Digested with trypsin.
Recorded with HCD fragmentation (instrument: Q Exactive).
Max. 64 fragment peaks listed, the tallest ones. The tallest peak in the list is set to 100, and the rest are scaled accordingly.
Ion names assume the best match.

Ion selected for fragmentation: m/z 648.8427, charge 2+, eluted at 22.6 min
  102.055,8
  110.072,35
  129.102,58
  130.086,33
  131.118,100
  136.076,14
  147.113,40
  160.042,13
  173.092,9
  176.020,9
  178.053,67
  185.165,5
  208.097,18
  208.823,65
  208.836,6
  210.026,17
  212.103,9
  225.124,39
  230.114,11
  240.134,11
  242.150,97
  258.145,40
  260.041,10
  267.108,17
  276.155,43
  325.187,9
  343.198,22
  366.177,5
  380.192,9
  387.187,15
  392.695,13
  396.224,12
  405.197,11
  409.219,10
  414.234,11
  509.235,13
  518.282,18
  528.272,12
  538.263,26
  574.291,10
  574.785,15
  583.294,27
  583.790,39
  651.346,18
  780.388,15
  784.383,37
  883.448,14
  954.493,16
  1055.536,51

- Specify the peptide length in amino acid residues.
  The peptide has 11 residues.

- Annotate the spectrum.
  102.055 = E immonium, 110.072 = H immonium, 129.102 = y1-H2O, 130.086 = y1-NH3, 147.113 = y1, 173.092 = internal TA, 212.103 = internal QT-H2O, 225.124 = b2-NH3, 230.114 = internal QT, 242.150 = b2, 258.145 = y2-H2O, 267.108 = internal HE, 276.155 = y2, 325.187 = b3-H2O, 343.198 = b3, 366.177 = internal VHE, 380.192 = internal HEI, 387.187 = y3-H2O, 392.695 = y6²⁺, 396.224 = b4-H2O, 405.197 = y3, 409.219 = internal TAVH, 414.234 = b4, 509.235 = internal HEIE, 518.282 = y4, 528.272 = y9²⁺, 583.294 = y10-H2O²⁺, 583.790 = y10-NH3²⁺, 784.383 = y6, 883.448 = y7, 954.493 = y8, 1055.536 = y9

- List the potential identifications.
  IQTAVHEIEEK
Confidence in the match: firm